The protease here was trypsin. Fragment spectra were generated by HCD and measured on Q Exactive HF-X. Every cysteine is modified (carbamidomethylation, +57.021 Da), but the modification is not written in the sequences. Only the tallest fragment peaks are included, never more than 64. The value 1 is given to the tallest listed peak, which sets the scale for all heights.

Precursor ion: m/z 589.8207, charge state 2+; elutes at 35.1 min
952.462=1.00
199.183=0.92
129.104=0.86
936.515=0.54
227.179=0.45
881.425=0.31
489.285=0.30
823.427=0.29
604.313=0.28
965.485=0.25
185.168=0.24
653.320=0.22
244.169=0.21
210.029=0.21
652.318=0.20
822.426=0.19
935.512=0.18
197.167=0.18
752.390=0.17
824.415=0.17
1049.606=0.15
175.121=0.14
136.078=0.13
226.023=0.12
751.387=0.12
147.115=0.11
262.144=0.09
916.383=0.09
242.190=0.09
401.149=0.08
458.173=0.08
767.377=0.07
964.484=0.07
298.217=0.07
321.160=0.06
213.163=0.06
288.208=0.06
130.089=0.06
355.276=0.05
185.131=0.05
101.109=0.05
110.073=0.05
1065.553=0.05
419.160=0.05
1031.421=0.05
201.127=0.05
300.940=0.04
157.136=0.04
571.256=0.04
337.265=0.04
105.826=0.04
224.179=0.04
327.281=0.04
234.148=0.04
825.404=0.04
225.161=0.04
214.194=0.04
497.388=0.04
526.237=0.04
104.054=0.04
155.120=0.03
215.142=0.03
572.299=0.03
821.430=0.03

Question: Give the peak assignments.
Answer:
* 952.46 = y10
* 199.18 = a2
* 227.18 = b2
* 881.43 = y9
* 489.29 = y5
* 604.31 = y6
* 175.12 = y1
* 136.08 = Y immonium
* 767.38 = y7
* 298.22 = b3
* 1065.55 = y11

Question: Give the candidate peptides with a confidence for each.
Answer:
1. IIAGGYN[Deamidated]GSVAR (confident, 99%)

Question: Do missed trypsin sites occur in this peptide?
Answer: Zero.